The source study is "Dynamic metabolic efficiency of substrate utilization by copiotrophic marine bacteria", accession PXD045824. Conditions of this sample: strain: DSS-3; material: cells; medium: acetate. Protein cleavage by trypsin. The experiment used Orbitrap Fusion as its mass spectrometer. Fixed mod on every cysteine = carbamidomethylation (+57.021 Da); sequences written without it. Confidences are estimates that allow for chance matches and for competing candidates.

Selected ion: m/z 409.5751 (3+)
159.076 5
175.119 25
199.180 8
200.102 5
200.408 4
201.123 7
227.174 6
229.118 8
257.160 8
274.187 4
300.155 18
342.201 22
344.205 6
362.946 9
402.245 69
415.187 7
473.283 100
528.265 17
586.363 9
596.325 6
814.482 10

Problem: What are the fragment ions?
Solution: {"y1 +R": 175.119, "y2 +V": 274.187, "y4 +GA": 402.245, "y5 +A": 473.283, "y6 +L": 586.363, "y8 +DL": 814.482, "b3 +ADL": 300.155, "b5 +ID": 528.265, "y2-NH3": 257.160, "a2": 159.076, "internal LI-CO": 199.180, "internal AGA": 200.102, "internal DL-CO": 201.123, "internal LI": 227.174, "internal DL": 229.118, "internal DLI": 342.201}

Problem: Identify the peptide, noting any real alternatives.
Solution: ADLIDLLAGAVR (confidence 0.99)